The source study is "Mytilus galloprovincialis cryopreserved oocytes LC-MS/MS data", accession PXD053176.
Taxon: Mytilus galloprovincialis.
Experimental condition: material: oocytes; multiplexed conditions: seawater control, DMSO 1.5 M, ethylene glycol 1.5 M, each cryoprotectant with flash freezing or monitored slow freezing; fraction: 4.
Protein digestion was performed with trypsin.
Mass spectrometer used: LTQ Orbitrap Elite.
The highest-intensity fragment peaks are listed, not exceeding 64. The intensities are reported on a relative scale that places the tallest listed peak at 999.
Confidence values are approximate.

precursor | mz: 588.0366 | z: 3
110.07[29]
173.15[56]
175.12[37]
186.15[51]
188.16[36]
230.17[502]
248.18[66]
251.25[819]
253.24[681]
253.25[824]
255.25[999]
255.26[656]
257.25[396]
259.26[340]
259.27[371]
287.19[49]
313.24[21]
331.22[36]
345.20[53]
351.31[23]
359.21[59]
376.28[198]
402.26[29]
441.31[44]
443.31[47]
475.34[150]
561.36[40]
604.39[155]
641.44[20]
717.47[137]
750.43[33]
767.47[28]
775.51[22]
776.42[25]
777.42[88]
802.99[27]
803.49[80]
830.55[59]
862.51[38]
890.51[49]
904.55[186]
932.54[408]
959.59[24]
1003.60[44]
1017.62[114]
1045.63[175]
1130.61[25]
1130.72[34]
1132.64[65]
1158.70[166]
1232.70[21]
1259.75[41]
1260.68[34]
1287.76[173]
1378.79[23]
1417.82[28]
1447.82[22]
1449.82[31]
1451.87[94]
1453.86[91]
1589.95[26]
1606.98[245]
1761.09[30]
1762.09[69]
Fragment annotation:
| m/z | ion |
|---|---|
| 230.17 | cleaved tag |
| 331.22 | a1 |
| 359.21 | b1 |
| 376.28 | y1 |
| 402.26 | b3++ |
| 475.34 | y2 |
| 604.39 | y3 |
| 717.47 | y4 |
| 775.51 | a3 |
| 830.55 | y5 |
| 904.55 | a4 |
| 932.54 | b4 |
| 1045.63 | b5 |
| 1259.75 | a7 |
| 1287.76 | b7 |
| 1762.09 | parent |
Possible peptides:
#1 [TMT6plex]-EK[TMT6plex]SEILEVK[TMT6plex] (99%)
Modifications: a TMT 6/10/11-plex tag on the N-terminus, a TMT 6/10/11-plex tag on K2 and a TMT 6/10/11-plex tag on K9 | Calculated mass: 1761.0856 Da | Error: +1.3 ppm | Explained intensity: 25% | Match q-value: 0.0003 | Measured neutral mass: 1761.088 Da